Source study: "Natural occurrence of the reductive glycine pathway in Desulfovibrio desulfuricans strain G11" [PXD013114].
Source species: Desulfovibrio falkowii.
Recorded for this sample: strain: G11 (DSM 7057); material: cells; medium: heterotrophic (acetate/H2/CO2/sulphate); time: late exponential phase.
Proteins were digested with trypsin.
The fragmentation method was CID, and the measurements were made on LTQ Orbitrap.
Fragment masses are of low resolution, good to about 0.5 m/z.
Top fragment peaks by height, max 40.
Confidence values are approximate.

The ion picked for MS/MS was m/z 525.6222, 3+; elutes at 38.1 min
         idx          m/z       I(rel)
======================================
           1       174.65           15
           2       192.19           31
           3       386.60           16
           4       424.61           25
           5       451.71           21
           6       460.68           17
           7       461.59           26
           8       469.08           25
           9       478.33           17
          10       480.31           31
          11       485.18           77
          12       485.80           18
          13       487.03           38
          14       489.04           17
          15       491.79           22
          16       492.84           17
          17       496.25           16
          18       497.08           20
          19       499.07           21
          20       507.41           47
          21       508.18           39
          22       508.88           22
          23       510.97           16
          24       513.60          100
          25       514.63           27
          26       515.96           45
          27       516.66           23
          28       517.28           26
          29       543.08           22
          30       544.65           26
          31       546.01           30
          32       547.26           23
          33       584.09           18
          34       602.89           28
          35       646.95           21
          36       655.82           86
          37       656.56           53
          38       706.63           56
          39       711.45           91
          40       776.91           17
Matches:
#1 YTARPVDSTVPLQK, strong, 90%
PTMs: none
Theoretical neutral mass: 1573.8464 Da
Mass error: -1.0 ppm
Explained intensity: 22%
Protein's organism: Desulfovibrio falkowii
Neutral mass: 1573.845 Da
Stretches of unproven order: A3-D7, S8-T9, P11-K14
Fragment matches:
| m/z | ion |
|---|---|
| 386.60 | y7 2+ |
| 485.18 | y4 |
| 496.25 | b9 2+ |
| 546.01 | b10 2+ |
| 655.82 | y12 2+ |
| 706.63 | y13 2+ |